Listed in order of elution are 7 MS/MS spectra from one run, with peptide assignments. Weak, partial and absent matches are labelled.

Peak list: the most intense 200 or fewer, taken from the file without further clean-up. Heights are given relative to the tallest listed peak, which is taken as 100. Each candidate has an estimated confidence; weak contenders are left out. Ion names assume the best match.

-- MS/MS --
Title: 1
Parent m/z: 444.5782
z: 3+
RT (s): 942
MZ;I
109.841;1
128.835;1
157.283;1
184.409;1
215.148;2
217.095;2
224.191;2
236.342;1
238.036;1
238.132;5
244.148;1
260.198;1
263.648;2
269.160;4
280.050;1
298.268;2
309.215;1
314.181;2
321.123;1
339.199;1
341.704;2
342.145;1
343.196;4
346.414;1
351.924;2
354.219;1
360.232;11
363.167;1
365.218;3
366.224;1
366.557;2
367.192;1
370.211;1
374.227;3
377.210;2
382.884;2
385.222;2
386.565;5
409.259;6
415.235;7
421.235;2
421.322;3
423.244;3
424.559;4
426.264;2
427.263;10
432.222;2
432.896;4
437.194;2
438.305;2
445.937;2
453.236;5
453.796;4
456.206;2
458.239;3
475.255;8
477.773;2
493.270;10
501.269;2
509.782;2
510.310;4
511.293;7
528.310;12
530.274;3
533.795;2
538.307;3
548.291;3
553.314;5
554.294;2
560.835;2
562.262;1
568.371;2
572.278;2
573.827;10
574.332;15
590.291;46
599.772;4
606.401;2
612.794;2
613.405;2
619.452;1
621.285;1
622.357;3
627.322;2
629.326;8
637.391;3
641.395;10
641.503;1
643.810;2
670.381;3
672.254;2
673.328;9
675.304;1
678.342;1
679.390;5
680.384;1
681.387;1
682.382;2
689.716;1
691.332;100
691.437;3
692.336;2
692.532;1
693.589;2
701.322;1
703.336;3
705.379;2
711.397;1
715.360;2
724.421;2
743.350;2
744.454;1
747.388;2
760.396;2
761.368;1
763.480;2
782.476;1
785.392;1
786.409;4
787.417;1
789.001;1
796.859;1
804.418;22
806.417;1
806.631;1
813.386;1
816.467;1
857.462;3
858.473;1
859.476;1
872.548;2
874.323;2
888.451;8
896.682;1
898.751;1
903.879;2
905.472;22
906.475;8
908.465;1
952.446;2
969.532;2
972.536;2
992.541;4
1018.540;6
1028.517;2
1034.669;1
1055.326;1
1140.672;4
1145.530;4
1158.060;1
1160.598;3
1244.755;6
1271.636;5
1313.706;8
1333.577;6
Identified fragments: y3 +KGR = 360.232 | y4 +D = 475.255 | y4++ = 238.132 | y5 +N(deam) = 590.291 | y6 +T = 691.332 | y7 +I = 804.418 | y8 +T = 905.472 | y8++ = 453.236 | y9 +I = 1018.540 | y9++ = 509.782 | y10++ +K = 573.827 | y10+++ = 382.884 | b3 +ANK = 314.181 | b4 +I = 427.263 | b5 +T = 528.310 | b6 +I = 641.395 | b8 +TN(deam) = 857.462 | y4-NH3 = 458.239 | y5-H2O = 572.278 | y6-H2O = 673.328 | y7-H2O = 786.409 | y8-NH3 = 888.451 | y9-NH3++ = 501.269 | b4-H2O = 409.259 | b5-H2O = 510.310 | b5-NH3 = 511.293 | b7-H2O = 724.421 | y6 iso1 = 692.336 | y7-H2O iso1 = 787.417 | b8 iso1 = 858.473 | b8 iso2 = 859.476 | y8 iso1 = 906.475
Leading candidate: ANKITITN(deam)DKGR
ID confidence: secure
Next best: none

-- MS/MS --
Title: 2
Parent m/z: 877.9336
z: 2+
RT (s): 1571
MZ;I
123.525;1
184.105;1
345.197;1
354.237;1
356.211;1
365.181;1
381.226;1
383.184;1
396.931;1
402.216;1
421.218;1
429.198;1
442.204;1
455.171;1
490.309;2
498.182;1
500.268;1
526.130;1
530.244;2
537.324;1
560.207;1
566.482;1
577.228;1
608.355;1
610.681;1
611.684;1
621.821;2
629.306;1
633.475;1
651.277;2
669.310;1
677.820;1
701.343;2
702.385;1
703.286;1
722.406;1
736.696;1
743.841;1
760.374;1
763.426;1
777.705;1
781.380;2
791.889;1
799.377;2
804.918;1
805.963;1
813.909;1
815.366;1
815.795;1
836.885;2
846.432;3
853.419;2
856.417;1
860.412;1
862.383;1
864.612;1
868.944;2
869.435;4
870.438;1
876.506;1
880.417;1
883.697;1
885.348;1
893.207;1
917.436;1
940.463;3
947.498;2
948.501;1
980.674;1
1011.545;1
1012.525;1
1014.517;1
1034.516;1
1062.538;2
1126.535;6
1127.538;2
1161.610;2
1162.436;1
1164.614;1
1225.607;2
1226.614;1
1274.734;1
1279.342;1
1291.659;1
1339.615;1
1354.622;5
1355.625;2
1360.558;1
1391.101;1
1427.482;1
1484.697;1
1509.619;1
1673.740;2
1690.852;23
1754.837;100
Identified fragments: y3 +PHK = 381.226 | y4 +R = 537.324 | y5 +A = 608.355 | y6 +N = 722.406 | y7 +M(ox) = 869.435 | y8 +A = 940.463 | y10 +DA = 1126.535 | y11 +V = 1225.607 | y12 +E = 1354.622 | y12++ = 677.820 | y14++ +VE = 791.889 | b5 = 530.244 | b6 +V = 629.306 | b8 +DA = 815.366 | y10-CH4SO = 1062.538 | y11-CH4SO = 1161.610 | y12-NH3++ = 669.310 | b4-H2O = 383.184 | p = 1754.837 | y7 iso1 = 870.438 | y10 iso1 = 1127.538 | y11 iso1 = 1226.614 | y12 iso1 = 1355.625
Leading candidate: ATVEEVDAAM(ox)NARPHK
ID confidence: probable
Next best: none

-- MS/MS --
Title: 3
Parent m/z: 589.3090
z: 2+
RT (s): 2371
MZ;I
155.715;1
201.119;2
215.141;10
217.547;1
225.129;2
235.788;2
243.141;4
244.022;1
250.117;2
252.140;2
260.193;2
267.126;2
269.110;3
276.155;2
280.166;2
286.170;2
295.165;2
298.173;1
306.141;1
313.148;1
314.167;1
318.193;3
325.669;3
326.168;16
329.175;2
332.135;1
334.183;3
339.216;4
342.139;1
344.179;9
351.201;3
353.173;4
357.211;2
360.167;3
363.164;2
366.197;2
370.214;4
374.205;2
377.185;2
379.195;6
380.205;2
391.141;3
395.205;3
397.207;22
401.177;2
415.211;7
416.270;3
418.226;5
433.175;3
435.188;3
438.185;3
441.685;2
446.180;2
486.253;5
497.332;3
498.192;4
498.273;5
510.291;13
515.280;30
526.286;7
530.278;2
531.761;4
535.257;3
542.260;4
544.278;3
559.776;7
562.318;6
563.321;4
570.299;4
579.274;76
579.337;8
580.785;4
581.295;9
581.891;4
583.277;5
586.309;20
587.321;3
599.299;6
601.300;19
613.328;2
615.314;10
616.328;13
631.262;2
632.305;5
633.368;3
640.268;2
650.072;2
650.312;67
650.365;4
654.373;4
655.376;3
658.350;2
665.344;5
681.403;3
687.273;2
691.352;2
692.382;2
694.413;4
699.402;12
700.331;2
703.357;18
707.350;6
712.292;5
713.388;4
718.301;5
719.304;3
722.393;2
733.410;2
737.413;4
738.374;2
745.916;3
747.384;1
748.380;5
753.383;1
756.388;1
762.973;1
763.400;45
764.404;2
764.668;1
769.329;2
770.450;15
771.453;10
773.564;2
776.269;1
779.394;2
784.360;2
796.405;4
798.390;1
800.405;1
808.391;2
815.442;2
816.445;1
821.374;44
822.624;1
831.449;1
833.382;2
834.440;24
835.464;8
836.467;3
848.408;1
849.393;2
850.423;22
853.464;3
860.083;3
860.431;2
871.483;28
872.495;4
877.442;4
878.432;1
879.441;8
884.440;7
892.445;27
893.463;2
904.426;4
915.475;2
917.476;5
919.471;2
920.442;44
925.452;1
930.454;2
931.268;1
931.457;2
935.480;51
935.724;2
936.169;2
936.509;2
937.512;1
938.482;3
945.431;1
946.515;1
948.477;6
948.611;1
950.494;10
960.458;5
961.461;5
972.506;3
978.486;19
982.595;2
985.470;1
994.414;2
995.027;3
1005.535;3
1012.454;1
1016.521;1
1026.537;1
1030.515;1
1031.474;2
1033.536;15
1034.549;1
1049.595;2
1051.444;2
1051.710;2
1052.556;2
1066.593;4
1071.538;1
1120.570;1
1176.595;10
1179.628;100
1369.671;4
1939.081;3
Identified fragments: y3 +TMK = 379.195 | y5 +P(ox)S = 579.274 | y6 +A = 650.312 | y6++ = 325.669 | y7 +L = 763.400 | y8 +A = 834.440 | y9 +T = 935.480 | b3 +EIT = 344.179 | b4 +A = 415.211 | y6-H2O = 632.305 | y9-H2O = 917.476 | b3-H2O = 326.168 | b4-H2O = 397.207 | b5-H2O = 510.291 | a2 = 215.141 | p-NH3++ = 580.785 | int. LAP(ox) = 298.173 | int. TALA = 357.211 | int. P(ox)STM = 433.175 | y7 iso1 = 764.404
Leading candidate: EITALAP(ox)STMK
ID confidence: uncertain
Next best: EITALAPSTM(ox)K (outside chance)
Positional isomers that this scan does not fully resolve.

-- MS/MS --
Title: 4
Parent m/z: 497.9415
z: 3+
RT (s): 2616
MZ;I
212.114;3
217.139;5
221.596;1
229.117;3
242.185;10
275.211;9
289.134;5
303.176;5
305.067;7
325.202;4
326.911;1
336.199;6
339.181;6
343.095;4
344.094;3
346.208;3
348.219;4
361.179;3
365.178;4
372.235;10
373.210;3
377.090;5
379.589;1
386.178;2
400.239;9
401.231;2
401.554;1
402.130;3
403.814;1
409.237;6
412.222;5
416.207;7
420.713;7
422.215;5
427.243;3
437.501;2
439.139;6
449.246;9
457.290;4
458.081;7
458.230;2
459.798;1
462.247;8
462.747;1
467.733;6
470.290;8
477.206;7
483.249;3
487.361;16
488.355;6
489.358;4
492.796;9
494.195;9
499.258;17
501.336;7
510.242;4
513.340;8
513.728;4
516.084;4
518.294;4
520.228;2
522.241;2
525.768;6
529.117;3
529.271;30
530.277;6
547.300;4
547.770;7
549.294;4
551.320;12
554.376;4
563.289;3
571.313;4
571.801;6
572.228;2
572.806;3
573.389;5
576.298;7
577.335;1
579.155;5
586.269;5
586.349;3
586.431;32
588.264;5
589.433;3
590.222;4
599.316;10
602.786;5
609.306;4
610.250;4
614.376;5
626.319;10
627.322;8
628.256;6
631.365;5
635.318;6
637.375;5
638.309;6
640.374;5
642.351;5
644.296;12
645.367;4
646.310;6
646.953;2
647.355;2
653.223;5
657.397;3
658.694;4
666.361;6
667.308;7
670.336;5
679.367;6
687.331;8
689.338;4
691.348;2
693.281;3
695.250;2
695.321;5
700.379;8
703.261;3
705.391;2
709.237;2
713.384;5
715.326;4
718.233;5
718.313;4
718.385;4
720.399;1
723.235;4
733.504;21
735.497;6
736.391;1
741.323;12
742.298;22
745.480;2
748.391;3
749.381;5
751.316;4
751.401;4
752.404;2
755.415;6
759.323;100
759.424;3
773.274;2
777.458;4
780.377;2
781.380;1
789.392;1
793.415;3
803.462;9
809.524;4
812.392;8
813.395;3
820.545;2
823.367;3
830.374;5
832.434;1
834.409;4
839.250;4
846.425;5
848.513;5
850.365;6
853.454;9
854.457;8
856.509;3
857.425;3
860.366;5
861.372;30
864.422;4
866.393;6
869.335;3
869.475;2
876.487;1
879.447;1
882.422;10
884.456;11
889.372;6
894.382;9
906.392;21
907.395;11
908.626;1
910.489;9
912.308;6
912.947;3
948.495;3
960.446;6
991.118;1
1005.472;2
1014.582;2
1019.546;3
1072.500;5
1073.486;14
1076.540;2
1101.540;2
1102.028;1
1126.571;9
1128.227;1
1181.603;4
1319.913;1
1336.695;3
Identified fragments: y2 +KK = 275.211 | y4 +VL = 487.361 | y5 +V = 586.431 | y6 +F = 733.504 | y7 +D = 848.513 | b5 = 529.271 | b6 +N(deam) = 644.296 | b7 +D = 759.323 | b8 +F = 906.392 | b9 +V = 1005.472 | b11++ +VL = 609.306 | b7-H2O = 741.323 | b7-NH3 = 742.298 | b8-NH3 = 889.372 | b5 iso1 = 530.277 | b8 iso1 = 907.395
Leading candidate: RTAAEN(deam)DFVVLKK
ID confidence: secure
Next best: none

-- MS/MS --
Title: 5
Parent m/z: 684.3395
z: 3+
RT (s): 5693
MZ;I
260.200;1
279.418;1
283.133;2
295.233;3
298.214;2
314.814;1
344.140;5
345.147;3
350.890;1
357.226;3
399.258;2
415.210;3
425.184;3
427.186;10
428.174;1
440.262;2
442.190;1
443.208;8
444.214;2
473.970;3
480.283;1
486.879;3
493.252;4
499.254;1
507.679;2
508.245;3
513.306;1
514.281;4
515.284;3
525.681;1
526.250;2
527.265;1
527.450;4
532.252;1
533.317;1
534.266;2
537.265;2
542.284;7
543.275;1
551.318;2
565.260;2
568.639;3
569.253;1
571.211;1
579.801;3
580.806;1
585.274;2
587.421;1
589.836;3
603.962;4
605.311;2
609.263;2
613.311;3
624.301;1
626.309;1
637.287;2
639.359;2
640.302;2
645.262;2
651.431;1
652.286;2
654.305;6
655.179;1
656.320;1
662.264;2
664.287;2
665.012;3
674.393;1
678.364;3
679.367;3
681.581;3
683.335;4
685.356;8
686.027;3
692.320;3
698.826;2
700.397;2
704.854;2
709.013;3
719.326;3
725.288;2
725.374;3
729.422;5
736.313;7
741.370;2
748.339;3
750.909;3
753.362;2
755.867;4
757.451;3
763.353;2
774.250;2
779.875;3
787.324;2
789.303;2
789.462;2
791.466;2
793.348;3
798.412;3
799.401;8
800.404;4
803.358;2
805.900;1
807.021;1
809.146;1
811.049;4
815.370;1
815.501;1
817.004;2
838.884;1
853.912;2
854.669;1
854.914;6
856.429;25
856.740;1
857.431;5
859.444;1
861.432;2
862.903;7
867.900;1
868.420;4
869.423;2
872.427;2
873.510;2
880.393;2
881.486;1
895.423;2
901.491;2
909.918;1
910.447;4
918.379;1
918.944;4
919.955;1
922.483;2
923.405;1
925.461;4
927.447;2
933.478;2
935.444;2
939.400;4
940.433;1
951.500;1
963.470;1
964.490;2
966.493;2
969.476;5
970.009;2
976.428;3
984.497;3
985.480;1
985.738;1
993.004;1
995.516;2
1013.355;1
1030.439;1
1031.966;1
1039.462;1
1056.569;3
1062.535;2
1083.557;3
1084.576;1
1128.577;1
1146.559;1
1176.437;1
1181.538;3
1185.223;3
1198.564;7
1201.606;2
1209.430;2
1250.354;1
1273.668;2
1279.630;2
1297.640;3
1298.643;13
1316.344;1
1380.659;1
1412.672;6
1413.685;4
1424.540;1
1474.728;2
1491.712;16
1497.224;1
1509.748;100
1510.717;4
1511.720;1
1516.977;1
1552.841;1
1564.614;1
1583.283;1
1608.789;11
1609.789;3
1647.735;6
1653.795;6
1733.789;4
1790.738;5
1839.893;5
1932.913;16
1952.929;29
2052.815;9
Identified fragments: y2 +LK = 260.200 | y6 = 799.401 | y7 +G = 856.429 | y8 +Q = 984.497 | y9 +V = 1083.557 | y10 +D = 1198.564 | y11 +V = 1297.640 | y12 +D = 1412.672 | y13 +P = 1509.748 | y14 +V = 1608.789 | y16++ +ID = 918.944 | b4 = 443.208 | b5 +V = 542.284 | y10-NH3 = 1181.538 | y11-H2O = 1279.630 | y13-H2O = 1491.712 | y15-NH3++ = 853.912 | y16-NH3++ = 910.447 | a5 = 514.281 | int. DID = 344.140 | int. PDVDV = 526.250 | int. PDVDVQ = 654.305 | b4 iso1 = 444.214 | y6 iso1 = 800.404 | y7 iso1 = 857.431 | y12 iso1 = 1413.685 | y14 iso1 = 1609.789
Leading candidate: VDIDVPDVDVQGPDW(kyn)HLK
ID confidence: favoured
Next best: none

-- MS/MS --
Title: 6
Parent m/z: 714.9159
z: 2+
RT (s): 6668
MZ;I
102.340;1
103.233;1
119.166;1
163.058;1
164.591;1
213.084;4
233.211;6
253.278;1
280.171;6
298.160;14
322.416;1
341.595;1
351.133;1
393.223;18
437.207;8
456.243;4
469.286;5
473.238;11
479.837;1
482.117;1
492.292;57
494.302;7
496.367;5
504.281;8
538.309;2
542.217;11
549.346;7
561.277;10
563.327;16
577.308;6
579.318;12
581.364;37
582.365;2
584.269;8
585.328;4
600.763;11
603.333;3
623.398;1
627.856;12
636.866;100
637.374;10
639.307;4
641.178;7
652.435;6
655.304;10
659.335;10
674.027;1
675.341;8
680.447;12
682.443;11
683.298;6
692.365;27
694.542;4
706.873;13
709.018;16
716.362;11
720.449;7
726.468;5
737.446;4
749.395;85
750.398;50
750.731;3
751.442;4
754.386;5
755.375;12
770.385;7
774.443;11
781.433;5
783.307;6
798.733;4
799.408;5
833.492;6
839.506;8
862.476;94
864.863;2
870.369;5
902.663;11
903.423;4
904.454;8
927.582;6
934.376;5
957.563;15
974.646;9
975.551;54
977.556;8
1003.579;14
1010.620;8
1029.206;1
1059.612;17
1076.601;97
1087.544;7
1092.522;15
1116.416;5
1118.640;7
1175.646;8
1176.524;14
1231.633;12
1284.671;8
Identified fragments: y3 +FAR = 393.223 | y4 +V = 492.292 | y5 +A = 563.327 | y6 +E = 692.365 | y7 +G = 749.395 | y8 +I = 862.476 | y9 +L = 975.551 | y10 +T = 1076.601 | y12++ +PV = 636.866 | b8 = 737.446 | y6-NH3 = 675.341 | y9-H2O = 957.563 | y12-H2O++ = 627.856 | b6-H2O = 549.346 | int. PVTLIG = 581.364 | int. PVTLIG iso1 = 582.365 | y7 iso1 = 750.398
Leading candidate: GVPVTLIGEAVFAR
ID confidence: secure
Next best: none

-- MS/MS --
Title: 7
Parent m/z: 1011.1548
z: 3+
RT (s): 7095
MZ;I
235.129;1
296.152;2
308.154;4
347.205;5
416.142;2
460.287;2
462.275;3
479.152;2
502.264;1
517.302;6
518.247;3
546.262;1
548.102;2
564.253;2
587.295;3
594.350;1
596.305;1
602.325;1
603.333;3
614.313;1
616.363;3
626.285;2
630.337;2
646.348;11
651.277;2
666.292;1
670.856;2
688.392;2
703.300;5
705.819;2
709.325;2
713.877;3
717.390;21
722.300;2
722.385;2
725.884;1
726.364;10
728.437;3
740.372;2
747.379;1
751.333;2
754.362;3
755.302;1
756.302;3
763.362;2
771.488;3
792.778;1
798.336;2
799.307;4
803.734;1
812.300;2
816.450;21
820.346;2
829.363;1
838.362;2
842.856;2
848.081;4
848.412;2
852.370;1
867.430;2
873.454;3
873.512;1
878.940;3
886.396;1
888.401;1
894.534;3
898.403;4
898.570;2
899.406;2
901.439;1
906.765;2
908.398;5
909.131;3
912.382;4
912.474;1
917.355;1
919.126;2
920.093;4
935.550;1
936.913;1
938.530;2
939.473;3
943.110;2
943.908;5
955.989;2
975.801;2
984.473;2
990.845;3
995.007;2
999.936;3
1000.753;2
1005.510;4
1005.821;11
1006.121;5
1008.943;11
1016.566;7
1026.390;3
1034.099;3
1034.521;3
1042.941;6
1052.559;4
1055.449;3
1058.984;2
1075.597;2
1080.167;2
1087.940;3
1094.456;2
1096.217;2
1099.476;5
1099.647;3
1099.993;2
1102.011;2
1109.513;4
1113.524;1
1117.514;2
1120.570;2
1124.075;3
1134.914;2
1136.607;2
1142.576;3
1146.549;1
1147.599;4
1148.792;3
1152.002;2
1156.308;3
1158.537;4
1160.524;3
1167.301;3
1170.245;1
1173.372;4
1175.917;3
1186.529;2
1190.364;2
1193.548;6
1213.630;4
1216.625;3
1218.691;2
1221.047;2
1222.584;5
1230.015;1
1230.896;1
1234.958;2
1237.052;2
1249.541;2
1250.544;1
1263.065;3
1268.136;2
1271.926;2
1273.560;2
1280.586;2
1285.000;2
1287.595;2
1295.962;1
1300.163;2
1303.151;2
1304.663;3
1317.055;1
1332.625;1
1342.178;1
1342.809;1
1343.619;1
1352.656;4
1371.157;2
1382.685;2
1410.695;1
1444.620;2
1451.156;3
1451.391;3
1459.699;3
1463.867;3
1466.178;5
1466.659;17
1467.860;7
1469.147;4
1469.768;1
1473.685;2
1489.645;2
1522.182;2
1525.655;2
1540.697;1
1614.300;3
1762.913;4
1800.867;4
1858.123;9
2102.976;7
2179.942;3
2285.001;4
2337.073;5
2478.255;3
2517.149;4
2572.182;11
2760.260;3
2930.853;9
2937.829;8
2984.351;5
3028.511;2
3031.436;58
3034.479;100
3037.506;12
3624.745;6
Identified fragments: y3 +ATR = 347.205 | y4 +L = 460.287 | y5 +G = 517.302 | y6 +E = 646.348 | y7 +A = 717.390 | y8 +V = 816.450 | y10 +SL = 1016.566 | y12 +AE = 1216.625 | y14++ +NI = 722.385 | y24++ = 1268.136 | b7 = 886.396 | b10 +GKD = 1186.529 | b11 +T = 1287.595 | b16++ = 908.398 | b17++ +A = 943.908 | b22++ = 1193.548 | b24 +EG = 2572.182 | y14-NH3++ = 713.877 | b4-H2O = 479.152 | b6-H2O = 755.302 | b15-H2O++ = 842.856 | b18-NH3++ = 999.936 | b19-H2O++ = 1042.941 | b20-H2O++ = 1099.476 | b23-NH3++ = 1249.541 | a10 = 1158.537 | p = 3031.436
Leading candidate: EYGM(ox)IYLGKDTN(deam)GENIAESLVAEGLATR
ID confidence: favoured
Next best: EYGM(ox)IYLGKDTNGEN(deam)IAESLVAEGLATR (outside chance)
Positional isomers that this scan does not fully resolve.

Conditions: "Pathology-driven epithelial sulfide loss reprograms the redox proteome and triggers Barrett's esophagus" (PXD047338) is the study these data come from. Sample species: Homo sapiens. Biopsies lysed in HEN buffer with NBF-Cl; persulfidated proteins enriched (dimedone-based switch) or total proteome after methanol/chloroform precipitation; trypsin digestion, HLB desalting; nanoLC C18 gradient, timsTOF Pro 2 PASEF DDA; PEAKS Online. Recorded for this sample: material: esophageal biopsy. Enzymatic digestion was performed using trypsin. Instrument used: timsTOF Pro 2.